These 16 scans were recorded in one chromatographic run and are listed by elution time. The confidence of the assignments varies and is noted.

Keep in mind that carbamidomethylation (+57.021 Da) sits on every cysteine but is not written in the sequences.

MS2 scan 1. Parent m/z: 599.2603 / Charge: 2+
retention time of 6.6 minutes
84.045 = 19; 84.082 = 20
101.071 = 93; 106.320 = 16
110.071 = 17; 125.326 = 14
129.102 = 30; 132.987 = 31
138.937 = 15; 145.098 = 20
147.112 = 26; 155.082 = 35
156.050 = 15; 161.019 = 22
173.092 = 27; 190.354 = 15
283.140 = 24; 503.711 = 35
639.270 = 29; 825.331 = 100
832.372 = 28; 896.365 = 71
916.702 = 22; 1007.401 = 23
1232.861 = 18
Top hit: ATQAGEEDM[+15.9949]TK isolated at M+1, probability 99%
Theoretical neutral mass: 1195.5027 Da | Bond coverage: 5 of 10 | Protein match: Ankyrin repeat protein 1 (GL50803_0016915, A8B9H3) | Location: 166-176 | Organism: Giardia intestinalis
Peak annotations: y1 +K at 147.112, y5 at 639.270, y7 +GE at 825.331, y8 +A at 896.365, b2 +AT at 173.092, y1-H2O at 129.102, y8-CH4SO at 832.372, y9-NH3 at 1007.401, y9-H2O++ at 503.711, b2-H2O at 155.082, b3-H2O at 283.140, a2 at 145.098, immonium E-H2O at 84.045, immonium K-NH3 at 84.082, immonium Q at 101.071

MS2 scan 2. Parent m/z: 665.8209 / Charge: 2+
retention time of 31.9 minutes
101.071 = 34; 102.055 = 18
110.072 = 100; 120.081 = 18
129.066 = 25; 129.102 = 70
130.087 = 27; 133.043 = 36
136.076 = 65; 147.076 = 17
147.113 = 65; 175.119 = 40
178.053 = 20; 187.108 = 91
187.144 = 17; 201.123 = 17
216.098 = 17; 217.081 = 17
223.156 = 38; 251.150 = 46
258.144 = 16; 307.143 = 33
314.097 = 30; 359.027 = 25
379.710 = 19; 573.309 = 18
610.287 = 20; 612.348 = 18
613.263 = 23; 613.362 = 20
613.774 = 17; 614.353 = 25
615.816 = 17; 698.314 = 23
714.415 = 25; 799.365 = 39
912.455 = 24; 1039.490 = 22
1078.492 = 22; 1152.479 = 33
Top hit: HLEDESAALTDK isolated at M+2, probability 50%
Peak annotations: y1 +K at 147.113, y10 at 1078.492, b2 +HL at 251.150, y1-H2O at 129.102, y1-NH3 at 130.087, a2 at 223.156, immonium E at 102.055, immonium H at 110.072

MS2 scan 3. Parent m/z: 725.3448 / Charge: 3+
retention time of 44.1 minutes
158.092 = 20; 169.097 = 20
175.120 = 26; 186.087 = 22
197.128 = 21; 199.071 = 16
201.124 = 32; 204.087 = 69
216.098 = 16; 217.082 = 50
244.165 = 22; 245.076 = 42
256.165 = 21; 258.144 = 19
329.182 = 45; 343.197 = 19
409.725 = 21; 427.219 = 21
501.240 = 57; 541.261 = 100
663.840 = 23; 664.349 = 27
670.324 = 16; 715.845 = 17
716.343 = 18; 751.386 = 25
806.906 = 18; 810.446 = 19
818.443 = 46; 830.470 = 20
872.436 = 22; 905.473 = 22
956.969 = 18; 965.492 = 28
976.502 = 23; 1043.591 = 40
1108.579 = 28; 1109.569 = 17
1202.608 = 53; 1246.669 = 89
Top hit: DEGQNQGNKPEASPSCLLTK isolated at M+1, probability 90%
Theoretical neutral mass: 2172.0117 Da | Bond coverage: 6 of 19 | Protein match: Uncharacterized protein (GL50803_00137712, A8BBV7) | Location: 3299-3318 | Organism: Giardia intestinalis
Peak annotations: y7 at 818.443, y7++ at 409.725, y8 +S at 905.473, y11 +PEA at 1202.608, y14++ +GNK at 751.386, y16++ +NQ at 872.436, b2 +DE at 245.076, y15-NH3++ at 806.906, a2 at 217.082

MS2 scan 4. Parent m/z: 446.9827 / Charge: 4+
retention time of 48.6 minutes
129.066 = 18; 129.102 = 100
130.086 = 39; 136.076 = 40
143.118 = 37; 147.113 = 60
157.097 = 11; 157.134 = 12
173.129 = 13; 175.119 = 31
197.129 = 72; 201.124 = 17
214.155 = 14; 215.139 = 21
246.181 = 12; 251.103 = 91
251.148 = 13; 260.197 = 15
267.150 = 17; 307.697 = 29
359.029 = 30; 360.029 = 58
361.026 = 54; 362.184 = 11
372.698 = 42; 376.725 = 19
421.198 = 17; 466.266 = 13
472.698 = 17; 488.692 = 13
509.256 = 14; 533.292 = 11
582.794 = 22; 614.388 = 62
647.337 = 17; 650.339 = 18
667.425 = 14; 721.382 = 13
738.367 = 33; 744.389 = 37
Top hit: QIEIHPWHPNDATVK, probability 90%
Theoretical neutral mass: 1783.9006 Da | Mass error: +0.6 ppm | Bond coverage: 6 of 14 | Protein match: Aldose reductase (GL50803_007260, A8BGX6) | Location: 177-191 | Organism: Giardia intestinalis
Peak annotations: y1 +K at 147.113, y2 +V at 246.181, y5 +DAT at 533.292, y5++ at 267.150, y6 +N at 647.337, y7 +P at 744.389, y7++ at 372.698, y10++ +PWH at 582.794, y1-H2O at 129.102, y1-NH3 at 130.086, y4-NH3++ at 201.124, b4-H2O at 466.266, a2 at 214.155, HPW internal at 421.198

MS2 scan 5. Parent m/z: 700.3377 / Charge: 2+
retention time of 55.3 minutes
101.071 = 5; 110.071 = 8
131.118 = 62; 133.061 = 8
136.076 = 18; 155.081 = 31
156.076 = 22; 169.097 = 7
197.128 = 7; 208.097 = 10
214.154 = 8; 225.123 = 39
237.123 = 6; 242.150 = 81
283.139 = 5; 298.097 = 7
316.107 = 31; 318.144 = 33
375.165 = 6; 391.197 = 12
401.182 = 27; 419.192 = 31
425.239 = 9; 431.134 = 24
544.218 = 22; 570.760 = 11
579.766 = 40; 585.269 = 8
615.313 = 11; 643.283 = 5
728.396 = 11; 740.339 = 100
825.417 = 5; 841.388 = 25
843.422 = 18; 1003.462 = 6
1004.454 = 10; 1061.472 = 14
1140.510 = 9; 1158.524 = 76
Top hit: IQPGYTPVIDCH, probability 99%
Theoretical neutral mass: 1398.6602 Da | Mass error: +0.5 ppm | Bond coverage: 10 of 11
Peak annotations: y1 +H at 156.076, y2 +C at 316.107, y3 +D at 431.134, y4 +I at 544.218, y5 +V at 643.283, y6 +P at 740.339, y7 +T at 841.388, y8 +Y at 1004.454, y9 +G at 1061.472, y10 +P at 1158.524, y10++ at 579.766, b2 +IQ at 242.150, y2-H2O at 298.097, y10-H2O at 1140.510, y10-H2O++ at 570.760, b2-NH3 at 225.123, a2 at 214.154, PG internal at 155.081, PV internal at 197.128, QPG internal at 283.139, PGY internal at 318.144, PGYT internal at 419.192, PVID internal at 425.239, PVIDC internal at 585.269, PGYTPV internal at 615.313, immonium Q at 101.071, immonium H at 110.071, immonium Y at 136.076

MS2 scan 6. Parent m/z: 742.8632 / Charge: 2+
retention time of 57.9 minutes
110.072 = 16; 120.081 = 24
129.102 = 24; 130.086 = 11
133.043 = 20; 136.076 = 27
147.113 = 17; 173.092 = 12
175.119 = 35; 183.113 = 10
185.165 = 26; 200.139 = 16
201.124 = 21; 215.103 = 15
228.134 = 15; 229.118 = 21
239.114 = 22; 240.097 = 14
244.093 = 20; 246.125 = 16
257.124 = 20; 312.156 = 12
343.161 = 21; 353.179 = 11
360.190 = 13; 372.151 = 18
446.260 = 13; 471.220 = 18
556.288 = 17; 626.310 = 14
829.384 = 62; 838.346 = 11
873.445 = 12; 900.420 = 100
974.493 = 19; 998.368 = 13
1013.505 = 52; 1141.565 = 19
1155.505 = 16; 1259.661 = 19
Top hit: VDQQLASGEYFAR isolated at M+1, probability 99%
Theoretical neutral mass: 1482.7103 Da | Bond coverage: 7 of 12 | Protein match: KRR1 small subunit processome component (GL50803_0012598, A8BM32) | Location: 271-283 | Organism: Giardia intestinalis
Peak annotations: y1 +R at 175.119, y4 +YFA at 556.288, y7 +SGE at 829.384, y8 +A at 900.420, y9 +L at 1013.505, y10 +Q at 1141.565, b2 +VD at 215.103, b3 +Q at 343.161, b4 +Q at 471.220, y11-H2O++ at 626.310, DQ internal at 244.093, QQ internal at 257.124, DQQ internal at 372.151, immonium F at 120.081, immonium Y at 136.076

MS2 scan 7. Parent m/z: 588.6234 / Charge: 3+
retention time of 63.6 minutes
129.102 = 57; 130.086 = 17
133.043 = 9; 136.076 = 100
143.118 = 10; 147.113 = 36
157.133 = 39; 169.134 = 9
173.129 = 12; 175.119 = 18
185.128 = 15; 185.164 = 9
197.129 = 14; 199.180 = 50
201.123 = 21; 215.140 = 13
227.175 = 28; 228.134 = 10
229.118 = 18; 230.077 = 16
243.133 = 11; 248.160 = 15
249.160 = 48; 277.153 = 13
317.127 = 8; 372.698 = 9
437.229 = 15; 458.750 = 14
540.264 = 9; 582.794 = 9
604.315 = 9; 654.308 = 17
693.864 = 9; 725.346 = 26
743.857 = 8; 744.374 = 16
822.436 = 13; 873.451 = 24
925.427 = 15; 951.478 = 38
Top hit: YLFKDEELANYETK isolated at M+1, probability 99%
Theoretical neutral mass: 1761.8461 Da | Bond coverage: 7 of 13 | Protein match: Uncharacterized protein (GL50803_0013467, A8B731) | Location: 141-154 | Organism: Giardia intestinalis
Peak annotations: y1 +K at 147.113, y2 +T at 248.160, y4 +YE at 540.264, y5 +N at 654.308, y6 +A at 725.346, y12++ at 743.857, b2 +YL at 277.153, b7 at 925.427, y1-H2O at 129.102, y1-NH3 at 130.086, a2 at 249.160, immonium Y at 136.076

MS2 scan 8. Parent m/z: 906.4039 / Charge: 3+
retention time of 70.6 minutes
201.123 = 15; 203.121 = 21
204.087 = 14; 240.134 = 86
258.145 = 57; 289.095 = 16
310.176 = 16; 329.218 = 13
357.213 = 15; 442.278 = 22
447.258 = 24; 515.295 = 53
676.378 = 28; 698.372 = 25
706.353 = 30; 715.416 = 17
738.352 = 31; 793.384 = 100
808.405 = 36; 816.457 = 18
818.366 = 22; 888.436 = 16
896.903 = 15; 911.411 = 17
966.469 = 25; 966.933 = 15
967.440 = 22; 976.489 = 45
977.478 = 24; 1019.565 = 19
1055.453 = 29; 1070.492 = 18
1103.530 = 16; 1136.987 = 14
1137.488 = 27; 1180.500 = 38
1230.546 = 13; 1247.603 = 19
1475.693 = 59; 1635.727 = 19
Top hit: GSLVSYCQWCPTSSHGTPQCLYK isolated at M+1, probability 99%
Theoretical neutral mass: 2715.1880 Da | Bond coverage: 11 of 22 | Protein match: High cysteine membrane protein (GL50803_00113723, A8B3H0) | Location: 91-113 | Organism: Giardia intestinalis
Peak annotations: y2 +YK at 310.176, y6 at 808.405, y8 +GT at 966.469, y9 +H at 1103.530, y13 at 1475.693, y13++ at 738.352, y14 +C at 1635.727, y14++ at 818.366, y15++ +W at 911.411, y17++ +CQ at 1055.453, y18++ +Y at 1136.987, y19++ +S at 1180.500, b3 +GSL at 258.145, b4 +V at 357.213, b3-H2O at 240.134, a4 at 329.218, SL internal at 201.123, CQ internal at 289.095, y18++ isotope at 1137.488

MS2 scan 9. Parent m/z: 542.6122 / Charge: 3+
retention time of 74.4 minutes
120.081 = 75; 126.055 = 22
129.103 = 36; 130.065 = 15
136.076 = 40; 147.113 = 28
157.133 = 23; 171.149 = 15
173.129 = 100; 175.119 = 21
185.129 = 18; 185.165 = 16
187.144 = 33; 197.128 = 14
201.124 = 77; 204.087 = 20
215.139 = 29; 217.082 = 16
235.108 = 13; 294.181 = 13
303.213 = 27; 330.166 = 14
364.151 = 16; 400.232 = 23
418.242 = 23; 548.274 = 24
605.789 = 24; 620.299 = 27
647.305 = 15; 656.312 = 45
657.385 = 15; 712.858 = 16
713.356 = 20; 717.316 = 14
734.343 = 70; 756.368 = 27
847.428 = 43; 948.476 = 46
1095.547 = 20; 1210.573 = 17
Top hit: LSLTDFTLNSDDRK isolated at M+1, probability 99%
Theoretical neutral mass: 1623.8104 Da | Bond coverage: 12 of 13 | Protein match: Vacuolar protein sorting 4b (GL50803_0016795, A0A644FA59) | Location: 372-385 | Organism: Giardia intestinalis
Peak annotations: y1 +K at 147.113, y2 +R at 303.213, y3 +D at 418.242, y5 +SD at 620.299, y6 +N at 734.343, y7 +L at 847.428, y8 +T at 948.476, y9 +F at 1095.547, y9++ at 548.274, y10 +D at 1210.573, y10++ at 605.789, y11++ +T at 656.312, y12++ +L at 712.858, y13++ +S at 756.368, b2 +LS at 201.124, y1-H2O at 129.103, y3-H2O at 400.232, y6-NH3 at 717.316, y11-H2O++ at 647.305, a2 at 173.129, LT-CO internal at 187.144, LT-H2O internal at 197.128, LT internal at 215.139, TD internal at 217.082, LTD internal at 330.166, TDF internal at 364.151, immonium F at 120.081, y12++ isotope at 713.356

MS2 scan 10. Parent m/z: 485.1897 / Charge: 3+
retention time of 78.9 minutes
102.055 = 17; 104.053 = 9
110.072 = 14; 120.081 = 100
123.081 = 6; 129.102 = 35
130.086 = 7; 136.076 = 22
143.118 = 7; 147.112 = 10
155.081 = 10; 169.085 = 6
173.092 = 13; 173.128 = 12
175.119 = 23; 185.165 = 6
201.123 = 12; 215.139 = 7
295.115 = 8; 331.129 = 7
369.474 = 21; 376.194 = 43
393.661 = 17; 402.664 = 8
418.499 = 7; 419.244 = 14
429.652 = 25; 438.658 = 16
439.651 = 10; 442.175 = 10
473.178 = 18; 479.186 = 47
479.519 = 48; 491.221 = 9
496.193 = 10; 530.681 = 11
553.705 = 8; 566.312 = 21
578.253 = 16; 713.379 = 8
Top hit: EAFDLFDSDGSGR with a calcium ion in place of two protons (+37.947 Da); the site is not settled, probability 90%
Protein match: Centrin (GL50803_006744, E2RU85) | Location: 24-36 | Organism: Giardia intestinalis
Peak annotations: y1 +R at 175.119, y4 +GSG at 376.194, y5 +D at 491.221, y6 +S at 578.253, y8++ +FD[+37.9469] at 439.651, y9++ +L at 496.193, y10++ +D at 553.705, y10+++ at 369.474, y11+++ +F at 418.499, y12+++ +A at 442.175, a1 at 102.055, a2 at 173.092, precursor-H2O+++ at 479.186, precursor-NH3+++ at 479.519, immonium F at 120.081

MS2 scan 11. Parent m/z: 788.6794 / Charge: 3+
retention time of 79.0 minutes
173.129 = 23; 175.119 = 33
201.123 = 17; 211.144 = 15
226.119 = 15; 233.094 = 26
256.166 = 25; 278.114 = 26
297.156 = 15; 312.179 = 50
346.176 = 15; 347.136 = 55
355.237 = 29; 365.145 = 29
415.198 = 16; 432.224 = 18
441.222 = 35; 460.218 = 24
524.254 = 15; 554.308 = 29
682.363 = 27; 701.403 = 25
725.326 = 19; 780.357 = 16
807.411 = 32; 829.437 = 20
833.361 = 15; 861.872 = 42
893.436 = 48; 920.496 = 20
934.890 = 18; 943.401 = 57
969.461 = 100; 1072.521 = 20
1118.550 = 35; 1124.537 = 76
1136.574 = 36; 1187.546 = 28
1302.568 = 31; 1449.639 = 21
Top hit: GGYSIYGSEFDDENFQLEHR isolated at M+1, probability 99%
Theoretical neutral mass: 2362.0138 Da | Bond coverage: 15 of 19 | Protein match: Peptidyl-prolyl cis-trans isomerase (GL50803_0017000, A8BJP8) | Location: 91-110 | Organism: Giardia intestinalis
Peak annotations: y1 +R at 175.119, y2 +H at 312.179, y3 +E at 441.222, y4 +L at 554.308, y5 +Q at 682.363, y6 +F at 829.437, y8 +EN at 1072.521, y9 +D at 1187.546, y10 +D at 1302.568, y11 +F at 1449.639, y11++ at 725.326, y13++ +SE at 833.361, y14++ +G at 861.872, y15++ +Y at 943.401, b3 +GGY at 278.114, b4 +S at 365.145, y15-NH3++ at 934.890, b4-H2O at 347.136, b5-H2O at 460.218, SI-CO internal at 173.129, SI internal at 201.123

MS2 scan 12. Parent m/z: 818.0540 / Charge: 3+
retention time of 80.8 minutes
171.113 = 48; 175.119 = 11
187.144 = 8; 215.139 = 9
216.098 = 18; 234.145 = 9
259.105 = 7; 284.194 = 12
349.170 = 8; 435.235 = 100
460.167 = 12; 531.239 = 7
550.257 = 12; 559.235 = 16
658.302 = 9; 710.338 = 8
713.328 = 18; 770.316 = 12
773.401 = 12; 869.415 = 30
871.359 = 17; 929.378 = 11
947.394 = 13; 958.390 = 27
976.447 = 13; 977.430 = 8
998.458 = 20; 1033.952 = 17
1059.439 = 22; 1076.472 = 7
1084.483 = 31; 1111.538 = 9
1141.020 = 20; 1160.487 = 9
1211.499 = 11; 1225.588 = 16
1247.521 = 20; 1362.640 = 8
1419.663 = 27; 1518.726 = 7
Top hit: AVLTDCCLVGHNLEGVYDPYR isolated at M+1, probability 99%
Theoretical neutral mass: 2450.1359 Da | Bond coverage: 15 of 20 | Protein match: non-specific serine/threonine protein kinase (GL50803_0026199, A8B9M4) | Location: 159-179 | Organism: Giardia intestinalis
Peak annotations: y1 +R at 175.119, y3 +PY at 435.235, y4 +D at 550.257, y5 +Y at 713.328, y7 +GV at 869.415, y8 +E at 998.458, y9 +L at 1111.538, y10 +N at 1225.588, y11 +H at 1362.640, y12 +G at 1419.663, y12++ at 710.338, y13 +V at 1518.726, y16++ +CCL at 976.447, y17++ +D at 1033.952, y18++ +T at 1084.483, y19++ +L at 1141.020, b2 +AV at 171.113, b3 +L at 284.194, LT-CO internal at 187.144, LT internal at 215.139

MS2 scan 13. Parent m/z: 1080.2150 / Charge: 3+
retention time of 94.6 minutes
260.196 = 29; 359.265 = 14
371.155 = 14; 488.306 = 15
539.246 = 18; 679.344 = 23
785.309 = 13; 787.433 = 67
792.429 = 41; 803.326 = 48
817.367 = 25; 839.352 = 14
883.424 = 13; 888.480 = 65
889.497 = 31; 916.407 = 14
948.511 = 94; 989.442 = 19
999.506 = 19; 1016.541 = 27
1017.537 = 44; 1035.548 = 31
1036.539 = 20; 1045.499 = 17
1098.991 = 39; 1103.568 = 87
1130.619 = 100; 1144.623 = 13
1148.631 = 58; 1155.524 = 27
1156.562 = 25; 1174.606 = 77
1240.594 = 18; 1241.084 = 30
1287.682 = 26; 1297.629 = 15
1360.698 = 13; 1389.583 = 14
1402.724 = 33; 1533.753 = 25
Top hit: ILADHEIGVSLPDGTSVMDIASQTGNQEVIK isolated at M+1, probability 99%
Theoretical neutral mass: 3236.6235 Da | Bond coverage: 17 of 30 | Protein match: Kinase, NEK (GL50803_0017231, A8BLD9) | Location: 970-1000 | Organism: Giardia intestinalis
Peak annotations: y2 +IK at 260.196, y3 +V at 359.265, y4 +E at 488.306, y7 +GNQ at 787.433, y8 +T at 888.480, y9 +Q at 1016.541, y10 +S at 1103.568, y11 +A at 1174.606, y12 +I at 1287.682, y13 +D at 1402.724, y14 +M at 1533.753, y20++ at 1045.499, b6 at 679.344, b7 +I at 792.429, b9 +GV at 948.511, b10 +S at 1035.548, b11 +L at 1148.631, b13 +PD at 1360.698, y9-NH3 at 999.506, b10-H2O at 1017.537, b11-H2O at 1130.619, PDGT internal at 371.155

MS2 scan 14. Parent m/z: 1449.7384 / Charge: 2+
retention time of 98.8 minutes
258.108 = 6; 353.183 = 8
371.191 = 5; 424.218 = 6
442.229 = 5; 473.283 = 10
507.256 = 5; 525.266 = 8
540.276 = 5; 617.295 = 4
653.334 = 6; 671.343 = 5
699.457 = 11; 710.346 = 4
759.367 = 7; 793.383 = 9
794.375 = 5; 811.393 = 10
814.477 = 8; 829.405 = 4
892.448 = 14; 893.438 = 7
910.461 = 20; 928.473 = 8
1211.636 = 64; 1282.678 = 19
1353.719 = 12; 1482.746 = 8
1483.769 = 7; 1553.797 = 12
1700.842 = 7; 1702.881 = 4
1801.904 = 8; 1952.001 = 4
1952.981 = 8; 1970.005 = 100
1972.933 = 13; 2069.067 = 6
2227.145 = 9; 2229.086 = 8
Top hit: EQLATQGTVPATFAEAAPANDDLINALR isolated at M+1, probability 99%
Theoretical neutral mass: 2896.4567 Da | Bond coverage: 16 of 27 | Protein match: Ankyrin repeat protein 1 (GL50803_0041212, A0A644EYT1) | Location: 864-891 | Organism: Giardia intestinalis
Peak annotations: y4 at 473.283, y6 +LI at 699.457, y7 +D at 814.477, y11 at 1211.636, y12 +A at 1282.678, y13 +A at 1353.719, y14 +E at 1482.746, y15 +A at 1553.797, y16 +F at 1700.842, y17 +T at 1801.904, y19 +PA at 1970.005, y20 +V at 2069.067, y22 +GT at 2227.145, b2 +EQ at 258.108, b3 +L at 371.191, b4 +A at 442.229, b6 +TQ at 671.343, b8 +GT at 829.405, b9 +V at 928.473, y17-H2O++ at 892.448, y19-H2O at 1952.001, y19-NH3 at 1952.981, b3-H2O at 353.183, b4-H2O at 424.218, b5-H2O at 525.266, b6-H2O at 653.334, b7-H2O at 710.346, b8-H2O at 811.393, b9-H2O at 910.461, PATFAE internal at 617.295

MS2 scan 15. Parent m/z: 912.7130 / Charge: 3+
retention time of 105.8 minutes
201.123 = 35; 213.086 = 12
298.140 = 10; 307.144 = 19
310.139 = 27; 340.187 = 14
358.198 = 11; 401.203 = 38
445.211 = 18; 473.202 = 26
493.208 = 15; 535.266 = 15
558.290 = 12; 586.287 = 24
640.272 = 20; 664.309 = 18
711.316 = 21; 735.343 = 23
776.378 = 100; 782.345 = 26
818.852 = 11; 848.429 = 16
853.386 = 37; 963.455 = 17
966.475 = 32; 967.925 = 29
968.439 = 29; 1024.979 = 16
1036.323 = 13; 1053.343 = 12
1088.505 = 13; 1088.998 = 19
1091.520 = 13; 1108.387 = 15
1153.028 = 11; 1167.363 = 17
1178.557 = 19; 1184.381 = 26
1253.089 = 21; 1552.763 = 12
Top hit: PCYCEDNGGMPPDYIIAAAFGECK isolated at M+1, probability 90%
Theoretical neutral mass: 2734.1172 Da | Bond coverage: 9 of 23 | Protein match: Seven transmembrane protein 1 (GL50803_008044, A8BZB0) | Location: 2-25 | Organism: Giardia intestinalis
Peak annotations: y2 +CK at 307.144, y4 +GE at 493.208, y5 +F at 640.272, y6 +A at 711.316, y7 +A at 782.345, y8 +A at 853.386, y9 +I at 966.475, y14++ at 776.378, b9 at 1053.343, b10 +M at 1184.381, b9-NH3 at 1036.323, b10-NH3 at 1167.363, PPD internal at 310.139, PPDY internal at 473.202, PPDYI internal at 586.287

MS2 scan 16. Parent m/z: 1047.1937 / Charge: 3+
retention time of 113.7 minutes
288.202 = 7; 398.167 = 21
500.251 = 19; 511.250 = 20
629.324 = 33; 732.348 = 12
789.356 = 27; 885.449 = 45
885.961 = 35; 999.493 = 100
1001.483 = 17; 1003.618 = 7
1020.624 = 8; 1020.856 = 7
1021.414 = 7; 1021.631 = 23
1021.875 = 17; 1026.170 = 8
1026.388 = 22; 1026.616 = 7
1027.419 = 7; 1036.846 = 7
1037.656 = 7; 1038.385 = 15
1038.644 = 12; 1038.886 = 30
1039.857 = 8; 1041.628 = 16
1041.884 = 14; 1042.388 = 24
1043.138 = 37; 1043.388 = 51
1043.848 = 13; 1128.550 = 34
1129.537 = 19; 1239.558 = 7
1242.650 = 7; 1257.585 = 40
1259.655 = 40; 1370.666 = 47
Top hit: LPQGTSFLTSLNPEGNLLEEPICPDELR, probability 90%
Theoretical neutral mass: 3138.5543 Da | Mass error: +1.6 ppm | Bond coverage: 8 of 27 | Protein match: Arginine deiminase (GL50803_00112103, E2RU36) | Location: 30-57 | Organism: Giardia intestinalis
Peak annotations: y2 +LR at 288.202, y5 +PDE at 629.324, y6 +C at 789.356, y8 +PI at 999.493, y8++ at 500.251, y9 +E at 1128.550, y10 +E at 1257.585, y11 +L at 1370.666, b12 at 1259.655, y10-H2O at 1239.558, b12-NH3 at 1242.650, NPEG internal at 398.167, PEGNL internal at 511.250

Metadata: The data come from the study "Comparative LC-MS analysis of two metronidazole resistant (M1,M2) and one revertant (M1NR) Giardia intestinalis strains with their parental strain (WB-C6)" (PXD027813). The sample is from Giardia lamblia ATCC 50803. The proteins underwent trypsin digestion. Recorded with HCD fragmentation (instrument: Q Exactive Plus).